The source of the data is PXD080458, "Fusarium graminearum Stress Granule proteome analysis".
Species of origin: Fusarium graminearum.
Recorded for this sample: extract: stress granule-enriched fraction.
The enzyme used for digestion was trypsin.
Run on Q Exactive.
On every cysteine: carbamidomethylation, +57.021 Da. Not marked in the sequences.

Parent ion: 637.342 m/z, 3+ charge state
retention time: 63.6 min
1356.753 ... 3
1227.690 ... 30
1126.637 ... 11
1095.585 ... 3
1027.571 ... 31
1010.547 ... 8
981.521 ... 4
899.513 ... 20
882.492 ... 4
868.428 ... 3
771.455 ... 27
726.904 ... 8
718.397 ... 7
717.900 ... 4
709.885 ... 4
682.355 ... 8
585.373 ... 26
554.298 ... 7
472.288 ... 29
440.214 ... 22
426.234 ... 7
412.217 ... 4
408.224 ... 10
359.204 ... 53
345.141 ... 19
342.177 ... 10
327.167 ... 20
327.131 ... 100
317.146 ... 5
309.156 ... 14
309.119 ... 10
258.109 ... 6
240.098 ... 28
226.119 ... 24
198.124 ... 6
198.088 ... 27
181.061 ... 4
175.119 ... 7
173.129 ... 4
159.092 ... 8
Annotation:
159.092  imm W
175.119  y1+
198.124  internal-PQ-CO
226.119  internal-PQ
240.098  b2-H2O+
258.109  b2+
309.156  internal-PQT-H2O
317.146  a3+
327.131  b3-H2O+
327.167  internal-PQT
342.177  y3-NH3+
345.141  b3+
359.204  y3+
426.234  internal-QSIP
440.214  b4-H2O+
472.288  y4+
554.298  internal-PQTVQ
585.373  y5+
682.355  internal-PQTVQQ
717.900  y12-H2O++
718.397  y12-NH3++
726.904  y12++
771.455  y6+
882.492  y7-NH3+
899.513  y7+
1010.547  y8-NH3+
1027.571  y8+
1126.637  y9+
1227.690  y10+
Rank 1: [Acetyl]-SQSIPQTVQQWIIPSR, 0.99
Modifications: acetylation on the N-terminus | Elemental formula: C85H136N24O26 | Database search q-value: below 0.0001 | Order not shown by the fragments: S1-Q2, P5-Q6, P14-S15